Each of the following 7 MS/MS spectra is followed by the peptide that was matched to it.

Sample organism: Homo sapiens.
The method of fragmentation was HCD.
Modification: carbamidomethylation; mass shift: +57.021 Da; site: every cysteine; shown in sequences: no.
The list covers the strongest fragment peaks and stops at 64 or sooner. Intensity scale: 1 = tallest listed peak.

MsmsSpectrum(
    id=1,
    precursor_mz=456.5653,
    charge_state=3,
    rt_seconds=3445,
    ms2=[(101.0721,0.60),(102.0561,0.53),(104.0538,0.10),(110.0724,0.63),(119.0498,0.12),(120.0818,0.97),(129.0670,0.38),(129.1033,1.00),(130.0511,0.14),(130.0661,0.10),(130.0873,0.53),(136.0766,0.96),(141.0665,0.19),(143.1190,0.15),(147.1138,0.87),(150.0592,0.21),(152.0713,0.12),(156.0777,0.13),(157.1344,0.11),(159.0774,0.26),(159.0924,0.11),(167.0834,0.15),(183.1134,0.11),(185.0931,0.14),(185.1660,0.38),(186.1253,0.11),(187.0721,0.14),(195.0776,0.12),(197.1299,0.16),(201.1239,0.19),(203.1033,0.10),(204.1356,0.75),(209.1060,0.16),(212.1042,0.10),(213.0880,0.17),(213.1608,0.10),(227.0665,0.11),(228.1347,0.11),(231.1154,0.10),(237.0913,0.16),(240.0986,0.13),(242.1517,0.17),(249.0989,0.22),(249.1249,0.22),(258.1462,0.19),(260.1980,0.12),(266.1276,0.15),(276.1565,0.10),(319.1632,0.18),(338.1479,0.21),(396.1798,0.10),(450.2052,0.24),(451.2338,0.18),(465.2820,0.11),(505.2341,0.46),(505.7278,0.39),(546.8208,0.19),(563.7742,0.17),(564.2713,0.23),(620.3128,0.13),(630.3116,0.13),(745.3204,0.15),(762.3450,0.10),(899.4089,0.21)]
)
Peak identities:
- 147.11: y1
- 204.14: y2
- 319.16: y3
- 762.35: y6
- 899.41: y7
- 450.21: y7²⁺
- 563.77: y9²⁺
- 620.31: y10²⁺
- 129.07: b2
- 242.15: b3
- 129.10: y1-H2O
- 130.09: y1-NH3
- 186.13: y2-H2O
- 745.32: y6-NH3
- 505.73: y8-NH3²⁺
- 101.07: a2
- 102.06: imm(E)
- 110.07: imm(H)
- 159.09: imm(W)
- 564.27: y9²⁺ M+1
Proposed peptides:
* GALVQHQEWDGK	firm
Monoisotopic mass: 1366.6630 Da; Measured neutral mass: 1366.674 Da; Order not shown by the fragments: G1-A2, V4-Q5, Q7-W9

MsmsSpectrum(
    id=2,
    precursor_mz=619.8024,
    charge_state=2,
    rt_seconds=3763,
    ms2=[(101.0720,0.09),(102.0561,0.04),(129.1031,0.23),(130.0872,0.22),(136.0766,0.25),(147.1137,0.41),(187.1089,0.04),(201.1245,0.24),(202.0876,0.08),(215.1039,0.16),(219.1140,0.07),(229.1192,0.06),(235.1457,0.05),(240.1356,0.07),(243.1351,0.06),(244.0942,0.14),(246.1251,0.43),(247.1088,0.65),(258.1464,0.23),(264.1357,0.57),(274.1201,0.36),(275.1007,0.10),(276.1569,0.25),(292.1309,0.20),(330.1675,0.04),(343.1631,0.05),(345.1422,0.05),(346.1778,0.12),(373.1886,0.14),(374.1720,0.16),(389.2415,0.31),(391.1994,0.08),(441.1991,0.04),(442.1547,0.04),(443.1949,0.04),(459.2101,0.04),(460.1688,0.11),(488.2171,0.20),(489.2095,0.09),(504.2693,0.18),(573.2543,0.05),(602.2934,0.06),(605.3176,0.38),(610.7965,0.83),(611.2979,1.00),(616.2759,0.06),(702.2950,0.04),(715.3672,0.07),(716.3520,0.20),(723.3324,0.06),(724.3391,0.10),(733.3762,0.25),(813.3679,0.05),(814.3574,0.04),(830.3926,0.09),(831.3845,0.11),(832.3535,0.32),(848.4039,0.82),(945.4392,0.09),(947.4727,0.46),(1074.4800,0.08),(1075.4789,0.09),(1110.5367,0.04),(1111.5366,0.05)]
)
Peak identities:
- 147.11: y1
- 276.16: y2
- 389.24: y3
- 504.27: y4
- 605.32: y5
- 733.38: y6
- 848.40: y7
- 947.47: y8
- 1110.54: y9
- 292.13: b2
- 391.20: b3
- 129.10: y1-H2O
- 130.09: y1-NH3
- 258.15: y2-H2O
- 715.37: y6-H2O
- 716.35: y6-NH3
- 830.39: y7-H2O
- 831.38: y7-NH3
- 274.12: b2-H2O
- 275.10: b2-NH3
- 373.19: b3-H2O
- 374.17: b3-NH3
- 488.22: b4-H2O
- 616.28: b5-H2O
- 832.35: b7-H2O
- 945.44: b8-H2O
- 1074.48: b9-H2O
- 101.07: a1
- 264.14: a2
- 610.80: prec-H2O²⁺
- 187.11: internal-VD-CO
- 201.12: internal-DL-CO
- 215.10: internal-VD
- 229.12: internal-DL
- 243.14: internal-LE
- 244.09: internal-DQ
- 330.17: internal-TDL
- 343.16: internal-VDQ
- 345.14: internal-DQT
- 459.21: internal-TDLE
- 460.17: internal-DQTD
- 102.06: imm(E)
- 136.08: imm(Y)
- 611.30: prec-H2O²⁺ M+1
- 1075.48: b9-H2O M+1
- 1111.54: y9 M+1
Proposed peptides:
* QYVDQTDLEK	firm
Monoisotopic mass: 1237.5826 Da; Measured neutral mass: 1237.590 Da; Order not shown by the fragments: none

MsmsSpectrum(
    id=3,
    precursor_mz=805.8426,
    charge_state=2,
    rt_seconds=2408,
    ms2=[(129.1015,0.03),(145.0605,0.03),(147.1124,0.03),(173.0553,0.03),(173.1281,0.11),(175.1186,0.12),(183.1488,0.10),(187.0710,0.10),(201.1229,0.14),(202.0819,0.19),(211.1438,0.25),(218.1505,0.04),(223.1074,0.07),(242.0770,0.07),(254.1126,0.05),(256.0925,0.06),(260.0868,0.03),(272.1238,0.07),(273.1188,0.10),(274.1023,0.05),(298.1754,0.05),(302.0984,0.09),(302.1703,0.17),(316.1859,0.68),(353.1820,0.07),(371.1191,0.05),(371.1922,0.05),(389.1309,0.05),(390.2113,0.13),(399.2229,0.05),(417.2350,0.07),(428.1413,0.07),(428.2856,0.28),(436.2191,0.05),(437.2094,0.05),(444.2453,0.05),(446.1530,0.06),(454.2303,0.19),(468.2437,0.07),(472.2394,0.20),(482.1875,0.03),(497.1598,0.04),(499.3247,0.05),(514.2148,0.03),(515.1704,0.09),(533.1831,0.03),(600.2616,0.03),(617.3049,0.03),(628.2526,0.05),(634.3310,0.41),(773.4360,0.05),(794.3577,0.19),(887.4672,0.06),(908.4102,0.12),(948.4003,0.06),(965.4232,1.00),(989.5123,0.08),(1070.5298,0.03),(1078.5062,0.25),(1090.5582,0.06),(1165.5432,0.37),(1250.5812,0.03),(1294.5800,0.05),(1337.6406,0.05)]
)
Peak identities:
- 175.12: y1
- 390.21: y3
- 634.33: y5
- 794.36: y6
- 908.41: y7
- 965.42: y8
- 1078.51: y9
- 1165.54: y10
- 1294.58: y11
- 145.06: b2
- 260.09: b3
- 446.15: b5
- 533.18: b6
- 617.30: y5-NH3
- 948.40: y8-NH3
- 242.08: b3-H2O
- 428.14: b5-H2O
- 515.17: b6-H2O
- 628.25: b7-H2O
- 173.06: internal-DG
- 173.13: internal-SI-CO
- 187.07: internal-GE
- 201.12: internal-SI
- 256.09: internal-GES-H2O
- 274.10: internal-GES
- 302.10: internal-DGE
- 389.13: internal-SDGE
Proposed peptides:
* GSDGESIGNCPFSQR	firm
Monoisotopic mass: 1609.6791 Da; Measured neutral mass: 1609.671 Da; Order not shown by the fragments: G1-S2, P11-F12, S13-Q14

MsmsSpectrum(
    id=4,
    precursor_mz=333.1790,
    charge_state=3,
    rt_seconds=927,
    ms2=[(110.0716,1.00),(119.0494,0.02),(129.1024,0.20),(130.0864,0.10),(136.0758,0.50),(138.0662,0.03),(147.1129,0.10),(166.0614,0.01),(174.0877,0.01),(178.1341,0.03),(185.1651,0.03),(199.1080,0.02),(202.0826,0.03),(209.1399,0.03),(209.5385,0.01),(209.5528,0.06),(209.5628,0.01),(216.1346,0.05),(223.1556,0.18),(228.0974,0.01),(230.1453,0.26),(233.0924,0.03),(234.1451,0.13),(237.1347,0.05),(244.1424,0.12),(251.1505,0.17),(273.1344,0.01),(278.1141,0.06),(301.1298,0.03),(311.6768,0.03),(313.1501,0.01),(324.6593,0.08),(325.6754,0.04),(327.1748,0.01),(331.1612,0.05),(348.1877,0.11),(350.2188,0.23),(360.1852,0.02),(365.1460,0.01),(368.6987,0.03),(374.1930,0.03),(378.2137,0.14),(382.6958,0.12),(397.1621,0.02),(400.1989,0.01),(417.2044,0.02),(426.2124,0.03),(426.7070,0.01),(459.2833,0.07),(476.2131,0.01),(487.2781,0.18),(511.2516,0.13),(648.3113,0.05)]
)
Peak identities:
- 147.11: y1
- 234.15: y2
- 348.19: y3
- 511.25: y4
- 648.31: y5
- 324.66: y5²⁺
- 374.19: y6²⁺
- 251.15: b2
- 350.22: b3
- 487.28: b4
- 244.14: b4²⁺
- 325.68: b5²⁺
- 382.70: b6²⁺
- 426.21: b7²⁺
- 129.10: y1-H2O
- 130.09: y1-NH3
- 216.13: y2-H2O
- 331.16: y3-NH3
- 417.20: b7-H2O²⁺
- 223.16: a2
- 459.28: a4
- 327.17: prec-H2O³⁺
- 174.09: internal-NS-CO
- 202.08: internal-NS
- 209.14: internal-VH-CO
- 237.13: internal-VH
- 273.13: internal-HY-CO
- 278.11: internal-YN
- 301.13: internal-HY
- 365.15: internal-YNS
- 400.20: internal-VHY
- 110.07: imm(H)
- 136.08: imm(Y)
Proposed peptides:
* HIVHYNSK	firm
Monoisotopic mass: 996.5141 Da; Measured neutral mass: 996.515 Da; Order not shown by the fragments: H1-I2

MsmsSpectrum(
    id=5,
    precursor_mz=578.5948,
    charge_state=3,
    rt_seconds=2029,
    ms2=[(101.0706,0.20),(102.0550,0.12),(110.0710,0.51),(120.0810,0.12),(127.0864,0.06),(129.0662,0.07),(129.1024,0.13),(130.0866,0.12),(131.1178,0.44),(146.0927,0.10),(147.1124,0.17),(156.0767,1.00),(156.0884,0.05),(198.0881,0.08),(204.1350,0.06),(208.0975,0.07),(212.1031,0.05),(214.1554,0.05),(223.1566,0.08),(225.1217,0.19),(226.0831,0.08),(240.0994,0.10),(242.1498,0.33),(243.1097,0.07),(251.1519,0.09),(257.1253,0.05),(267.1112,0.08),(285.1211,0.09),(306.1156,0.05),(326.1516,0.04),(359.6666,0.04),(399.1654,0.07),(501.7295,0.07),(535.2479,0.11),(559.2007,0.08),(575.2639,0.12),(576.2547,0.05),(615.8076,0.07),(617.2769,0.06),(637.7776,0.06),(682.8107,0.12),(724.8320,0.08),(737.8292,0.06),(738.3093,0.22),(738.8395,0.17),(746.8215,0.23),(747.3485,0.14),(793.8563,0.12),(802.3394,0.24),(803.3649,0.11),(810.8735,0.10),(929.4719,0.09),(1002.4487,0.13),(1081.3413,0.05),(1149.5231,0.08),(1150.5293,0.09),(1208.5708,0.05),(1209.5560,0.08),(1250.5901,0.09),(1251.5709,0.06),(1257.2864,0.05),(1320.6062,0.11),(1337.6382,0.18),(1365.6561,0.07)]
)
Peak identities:
- 156.08: y1
- 285.12: y2
- 399.17: y3
- 559.20: y4
- 746.82: y11²⁺
- 242.15: b2
- 267.11: y2-H2O
- 737.83: y11-H2O²⁺
- 738.31: y11-NH3²⁺
- 802.34: y12-NH3²⁺
- 225.12: b2-NH3
- 214.16: a2
- 243.11: internal-QN
- 257.13: internal-QQ
- 101.07: imm(Q)
- 102.06: imm(E)
- 110.07: imm(H)
- 120.08: imm(F)
Proposed peptides:
* IQQNTFTRWCNEH	good
Monoisotopic mass: 1732.7740 Da; Measured neutral mass: 1732.763 Da; Order not shown by the fragments: I1-Q2, Q3-W9

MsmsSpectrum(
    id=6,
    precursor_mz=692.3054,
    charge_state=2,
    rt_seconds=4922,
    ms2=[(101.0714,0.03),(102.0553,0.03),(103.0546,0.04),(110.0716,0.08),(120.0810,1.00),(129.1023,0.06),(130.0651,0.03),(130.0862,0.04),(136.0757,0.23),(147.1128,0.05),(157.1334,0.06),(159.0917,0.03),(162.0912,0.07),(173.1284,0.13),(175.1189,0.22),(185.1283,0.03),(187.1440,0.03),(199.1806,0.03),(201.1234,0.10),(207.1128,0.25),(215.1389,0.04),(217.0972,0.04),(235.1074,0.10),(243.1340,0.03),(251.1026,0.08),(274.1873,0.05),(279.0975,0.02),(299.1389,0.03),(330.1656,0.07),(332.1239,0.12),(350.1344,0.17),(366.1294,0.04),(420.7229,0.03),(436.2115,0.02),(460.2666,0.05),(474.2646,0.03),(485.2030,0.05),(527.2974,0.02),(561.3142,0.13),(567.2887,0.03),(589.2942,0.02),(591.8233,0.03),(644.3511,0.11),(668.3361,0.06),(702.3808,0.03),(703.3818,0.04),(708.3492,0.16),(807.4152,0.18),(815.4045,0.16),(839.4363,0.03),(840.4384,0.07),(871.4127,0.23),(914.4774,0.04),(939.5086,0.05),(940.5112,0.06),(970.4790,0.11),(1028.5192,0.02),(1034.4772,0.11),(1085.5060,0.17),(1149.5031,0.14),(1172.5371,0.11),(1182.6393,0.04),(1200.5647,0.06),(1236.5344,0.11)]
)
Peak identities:
- 175.12: y1
- 561.31: y4
- 708.35: y5
- 871.41: y6
- 436.21: y6²⁺
- 1034.48: y7
- 1149.50: y8
- 1236.53: y9
- 235.11: b2
- 350.13: b3
- 644.35: y5-CH4SO
- 807.42: y6-CH4SO
- 970.48: y7-CH4SO
- 1085.51: y8-CH4SO
- 1172.54: y9-CH4SO
- 217.10: b2-H2O
- 332.12: b3-H2O
- 207.11: a2
- 251.10: internal-DY-CO
- 279.10: internal-DY
- 366.13: internal-SDY
- 120.08: imm(F)
- 136.08: imm(Y)
- 159.09: imm(W)
Proposed peptides:
* FSDYYM[+15.9949]SWIR	firm
Monoisotopic mass: 1382.5965 Da; Measured neutral mass: 1382.596 Da; Order not shown by the fragments: S7-I9
Another precursor seems to contribute: LADGNVFTTGFSR/2 at m/z 692.85, with b2 185.13, y5 567.29, y6 668.34, y7 815.40, y8 914.48, y9 1028.52, y11 1200.56

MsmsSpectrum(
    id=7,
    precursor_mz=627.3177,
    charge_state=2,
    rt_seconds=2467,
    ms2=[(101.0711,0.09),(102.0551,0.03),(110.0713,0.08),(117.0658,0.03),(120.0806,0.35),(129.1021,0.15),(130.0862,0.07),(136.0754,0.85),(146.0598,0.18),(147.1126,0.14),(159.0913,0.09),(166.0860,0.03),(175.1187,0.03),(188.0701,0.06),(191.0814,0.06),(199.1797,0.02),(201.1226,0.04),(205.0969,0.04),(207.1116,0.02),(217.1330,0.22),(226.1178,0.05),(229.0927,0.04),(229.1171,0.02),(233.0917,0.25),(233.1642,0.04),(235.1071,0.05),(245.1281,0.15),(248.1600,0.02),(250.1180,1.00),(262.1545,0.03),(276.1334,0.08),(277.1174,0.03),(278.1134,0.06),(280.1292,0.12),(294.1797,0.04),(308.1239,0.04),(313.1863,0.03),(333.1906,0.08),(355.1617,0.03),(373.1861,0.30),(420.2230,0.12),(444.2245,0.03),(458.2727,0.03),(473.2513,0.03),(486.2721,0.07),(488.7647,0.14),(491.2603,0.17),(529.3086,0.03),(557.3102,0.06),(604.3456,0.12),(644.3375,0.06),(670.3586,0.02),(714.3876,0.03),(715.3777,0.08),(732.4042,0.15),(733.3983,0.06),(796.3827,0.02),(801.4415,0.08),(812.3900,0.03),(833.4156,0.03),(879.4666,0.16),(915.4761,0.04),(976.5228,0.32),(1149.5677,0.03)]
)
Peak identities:
- 147.11: y1
- 333.19: y2
- 420.22: y3
- 491.26: y4
- 604.35: y5
- 732.40: y6
- 879.47: y7
- 976.52: y8
- 488.76: y8²⁺
- 278.11: b2
- 129.10: y1-H2O
- 130.09: y1-NH3
- 473.25: y4-H2O
- 714.39: y6-H2O
- 715.38: y6-NH3
- 250.12: a2
- 217.13: internal-PF-CO
- 245.13: internal-PF
- 276.13: internal-FQ
- 313.19: internal-QIA
- 373.19: internal-PFQ
- 486.27: internal-PFQI
- 557.31: internal-PFQIA
- 644.34: internal-PFQIAS
- 101.07: imm(Q)
- 120.08: imm(F)
- 136.08: imm(Y)
- 159.09: imm(W)
Proposed peptides:
* NYPFQIASWK	firm
Monoisotopic mass: 1252.6241 Da; Measured neutral mass: 1252.621 Da; Order not shown by the fragments: N1-Y2